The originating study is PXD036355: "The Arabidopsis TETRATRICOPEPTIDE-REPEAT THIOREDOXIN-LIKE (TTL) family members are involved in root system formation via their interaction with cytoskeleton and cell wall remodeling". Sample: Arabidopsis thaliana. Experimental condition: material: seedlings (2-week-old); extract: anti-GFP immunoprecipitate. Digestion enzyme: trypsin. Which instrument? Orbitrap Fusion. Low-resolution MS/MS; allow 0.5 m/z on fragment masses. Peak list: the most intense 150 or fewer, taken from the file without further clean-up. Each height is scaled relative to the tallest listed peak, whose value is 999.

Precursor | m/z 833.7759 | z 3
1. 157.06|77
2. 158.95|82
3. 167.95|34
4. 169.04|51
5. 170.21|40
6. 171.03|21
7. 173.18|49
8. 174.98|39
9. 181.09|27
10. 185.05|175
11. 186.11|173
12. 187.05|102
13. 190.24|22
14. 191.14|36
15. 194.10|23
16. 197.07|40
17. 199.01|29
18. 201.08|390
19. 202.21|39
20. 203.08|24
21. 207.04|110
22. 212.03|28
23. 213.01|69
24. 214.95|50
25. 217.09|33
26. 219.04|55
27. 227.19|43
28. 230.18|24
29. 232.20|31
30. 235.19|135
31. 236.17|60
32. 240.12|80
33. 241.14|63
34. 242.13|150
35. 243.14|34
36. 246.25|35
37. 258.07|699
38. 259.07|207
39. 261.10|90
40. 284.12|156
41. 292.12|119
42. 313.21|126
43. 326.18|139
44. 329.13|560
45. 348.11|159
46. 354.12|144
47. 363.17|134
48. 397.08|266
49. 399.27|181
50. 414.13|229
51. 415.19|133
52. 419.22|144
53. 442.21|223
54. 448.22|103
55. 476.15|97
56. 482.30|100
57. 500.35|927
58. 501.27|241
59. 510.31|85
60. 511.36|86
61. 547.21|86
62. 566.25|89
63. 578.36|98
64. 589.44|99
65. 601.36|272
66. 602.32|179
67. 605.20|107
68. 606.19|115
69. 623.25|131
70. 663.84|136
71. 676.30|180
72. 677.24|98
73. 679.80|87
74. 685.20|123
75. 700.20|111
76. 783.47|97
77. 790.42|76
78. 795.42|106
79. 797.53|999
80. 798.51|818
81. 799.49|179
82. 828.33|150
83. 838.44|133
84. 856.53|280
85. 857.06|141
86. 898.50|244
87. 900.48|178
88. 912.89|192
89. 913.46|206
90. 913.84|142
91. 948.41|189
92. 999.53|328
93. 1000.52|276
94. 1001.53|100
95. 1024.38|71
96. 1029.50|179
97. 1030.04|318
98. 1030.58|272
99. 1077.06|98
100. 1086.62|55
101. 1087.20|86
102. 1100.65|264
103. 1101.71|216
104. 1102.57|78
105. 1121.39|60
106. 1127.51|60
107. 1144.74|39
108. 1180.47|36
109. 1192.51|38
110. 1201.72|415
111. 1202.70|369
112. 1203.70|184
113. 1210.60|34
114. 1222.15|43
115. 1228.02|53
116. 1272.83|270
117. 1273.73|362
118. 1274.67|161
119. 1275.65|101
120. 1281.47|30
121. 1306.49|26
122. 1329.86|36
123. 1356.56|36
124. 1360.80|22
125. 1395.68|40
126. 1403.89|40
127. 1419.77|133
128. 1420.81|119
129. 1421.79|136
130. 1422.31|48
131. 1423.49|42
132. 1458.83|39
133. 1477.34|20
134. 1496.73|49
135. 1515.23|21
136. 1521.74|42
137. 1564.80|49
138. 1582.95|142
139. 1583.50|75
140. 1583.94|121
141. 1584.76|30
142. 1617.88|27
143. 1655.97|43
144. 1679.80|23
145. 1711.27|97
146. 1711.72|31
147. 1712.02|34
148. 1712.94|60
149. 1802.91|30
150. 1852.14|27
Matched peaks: a3 (230.18), b3-H2O (240.12), b3 (258.07), b4 (329.13), y7 2+ (399.27), b5 (442.21), y4-H2O (482.30), y4 (500.35), y4 iso1 (501.27), y5 (601.36), b6 (605.20), b7 (676.30), b7 iso1 (677.24), y7 (797.53), y8 (898.50), b18 2+ (900.48), y9 (999.53), y19 2+ (1030.04), y10 (1100.65), y10 iso1 (1101.71), y11 (1201.72), y11 iso1 (1202.70), y12 (1272.83), y13 (1419.77), y13 iso1 (1420.81), y14-H2O (1564.80), y14 (1582.95)
Best match: AGEALYALGAYFATTTTPVTPAKK[Carbamidomethyl]
Conf.: low
Runners-up: AGEALYALGAYFATTTTPVTPAK[Carbamidomethyl]K [very low]
Neutral mass: 2498.306 Da